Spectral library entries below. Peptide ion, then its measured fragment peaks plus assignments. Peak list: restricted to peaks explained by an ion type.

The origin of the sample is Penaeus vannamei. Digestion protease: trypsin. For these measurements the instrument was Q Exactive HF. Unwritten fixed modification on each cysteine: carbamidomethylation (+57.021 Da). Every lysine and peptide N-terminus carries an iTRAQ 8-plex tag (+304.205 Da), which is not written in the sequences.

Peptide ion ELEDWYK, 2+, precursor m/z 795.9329
136.076|30.5 (Y immonium)
159.091|24.0 (W immonium)
434.253|100.0 (b1)
451.315|72.3 (y1)
547.339|27.0 (b2)
614.378|22.1 (y2)
676.381|25.6 (b3)
791.407|74.5 (b4)
800.461|25.4 (y3)
977.487|22.5 (b5)
1140.555|12.9 (b6)
1157.599|13.5 (y6)
Posterior probability: 0.99

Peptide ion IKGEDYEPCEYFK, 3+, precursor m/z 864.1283
136.076|47.3 (Y immonium)
387.132|23.5 (internal EPC)
418.294|80.6 (b1)
425.800|21.3 (b2^2+)
451.315|85.9 (y1)
574.290|29.0 (y6^2+)
576.346|100.0 (b5^2+)
598.385|39.3 (y2)
657.877|25.1 (b6^2+)
722.400|87.7 (b7^2+)
761.455|26.3 (y3)
1147.574|51.8 (y6)
Posterior probability: 0.99

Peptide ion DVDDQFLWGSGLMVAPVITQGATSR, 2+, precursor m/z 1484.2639
175.118|15.4 (y1)
197.128|5.5 (internal PV)
363.197|7.2 (y3)
420.236|100.0 (b1)
434.236|5.7 (y4)
519.305|22.8 (b2)
619.311|10.6 (y6)
634.333|53.0 (b3)
720.364|22.5 (y7)
749.359|77.6 (b4)
833.446|13.6 (y8)
849.423|8.6 (a5)
877.416|46.3 (b5)
996.495|16.7 (a6)
1024.486|47.1 (b6)
1029.570|45.2 (y10)
1100.602|27.0 (y11)
1109.573|7.9 (a7)
1137.573|38.8 (b7)
1199.678|11.4 (y12)
1323.646|7.4 (b8)
1330.710|12.5 (y13)
1500.833|11.8 (y15)
1587.846|6.9 (y16)
1637.815|5.5 (b12)
1644.873|26.1 (y17)
1830.975|14.9 (y18)
1944.013|6.8 (y19)
Posterior probability: 0.99

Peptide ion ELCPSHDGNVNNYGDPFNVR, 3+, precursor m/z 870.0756
110.071|24.2 (H immonium)
136.076|4.6 (Y immonium)
175.119|12.5 (y1)
359.171|4.0 (internal PFN)
434.248|21.9 (b1)
437.177|4.1 (internal PSHD)
547.333|13.2 (b2)
572.269|14.0 (b7^2+)
600.780|8.3 (b8^2+)
615.326|5.9 (y5-17)
632.351|100.0 (y5)
657.802|26.1 (b9^2+)
679.372|5.0 (a3)
707.357|23.9 (b3)
764.361|6.0 (b11^2+)
804.401|9.2 (y7)
821.376|5.0 (b12^2+)
864.400|3.5 (precursor-17^3+)
873.438|5.0 (b5-18)
891.448|8.5 (b5)
967.463|5.9 (y8)
980.422|4.2 (b15-17^2+)
1081.508|6.1 (y9)
1195.547|11.3 (y10)
1465.681|4.1 (y13)
Posterior probability: 0.99